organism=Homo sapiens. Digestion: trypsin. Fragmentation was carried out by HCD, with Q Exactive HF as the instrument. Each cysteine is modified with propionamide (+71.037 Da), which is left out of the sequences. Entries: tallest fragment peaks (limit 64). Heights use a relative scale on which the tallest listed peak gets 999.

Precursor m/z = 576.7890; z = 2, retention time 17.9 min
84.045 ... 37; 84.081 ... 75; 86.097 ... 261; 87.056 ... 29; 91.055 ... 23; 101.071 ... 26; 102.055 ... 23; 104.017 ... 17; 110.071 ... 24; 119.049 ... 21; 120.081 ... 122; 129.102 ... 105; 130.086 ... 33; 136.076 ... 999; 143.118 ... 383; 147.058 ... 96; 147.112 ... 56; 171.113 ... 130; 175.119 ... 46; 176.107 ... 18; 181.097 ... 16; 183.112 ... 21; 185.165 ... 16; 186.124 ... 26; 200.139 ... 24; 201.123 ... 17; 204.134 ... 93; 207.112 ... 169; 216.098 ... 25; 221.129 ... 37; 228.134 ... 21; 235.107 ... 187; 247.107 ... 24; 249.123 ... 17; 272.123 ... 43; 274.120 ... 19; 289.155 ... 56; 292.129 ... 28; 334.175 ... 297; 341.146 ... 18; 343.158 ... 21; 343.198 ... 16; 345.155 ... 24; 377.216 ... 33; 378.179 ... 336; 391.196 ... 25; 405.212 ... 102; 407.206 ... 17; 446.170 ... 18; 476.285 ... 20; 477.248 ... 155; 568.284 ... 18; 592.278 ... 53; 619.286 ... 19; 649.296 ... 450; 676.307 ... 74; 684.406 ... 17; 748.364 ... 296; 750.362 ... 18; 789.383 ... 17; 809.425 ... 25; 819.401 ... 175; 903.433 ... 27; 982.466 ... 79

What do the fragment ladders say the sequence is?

The precursor at m/z 576.7890 with charge 2+ has a neutral mass of 1151.563 Da.

With water plus a proton (19.018) as the starting point, the y ladder from the C-terminus reads:
y1 147.112: +128.094 = K
y2 204.134: +57.022 = G
y3 378.179: +174.045 = C(+71.04)
y4 477.248: +99.069 = V
y5 592.278: +115.030 = D
y6 649.296: +57.018 = G
y7 748.364: +99.068 = V
y8 819.401: +71.037 = A
y9 982.466: +163.065 = Y
Subtracting the last y ion from MH+: 170.10 = a gap that may be A + V, or G + L/I (this step gives no order)

Beginning at a proton (1.007), read the b ions from the N-terminus:
b2 171.113: +170.106 = a gap that may be A + V, or G + L/I (this step gives no order)
b3 334.175: +163.062 = Y
b4 405.212: +71.037 = A

So far the sequence reads [170.106 Da]YAVGDVCGK, with masses in place of the unread parts.

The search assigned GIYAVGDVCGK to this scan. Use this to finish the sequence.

GI accounts for the 170.106 gap (calc. 170.106).
Its calculated mass is 1151.564 Da, and the precursor gives 1151.563.

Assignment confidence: confident
Fragment matches:
* 147.112 = y1
* 204.134 = y2
* 378.179 = y3
* 477.248 = y4
* 592.278 = y5
* 649.296 = y6
* 748.364 = y7
* 819.401 = y8
* 982.466 = y9
* 171.113 = b2
* 334.175 = b3
* 405.212 = b4
* 129.102 = y1-H2O
* 130.086 = y1-NH3
* 186.124 = y2-H2O
* 143.118 = a2
* 377.216 = a4
* 207.112 = YA-CO internal
* 228.134 = AVG internal
* 235.107 = YA internal
* 272.123 = VGD internal
* 274.120 = VC internal
* 343.158 = AVGD internal
* 391.196 = YAVG internal
* 446.170 = GDVC internal
* 84.081 = Imm-K-NH3
* 86.097 = Imm-L/I
* 136.076 = Imm-Y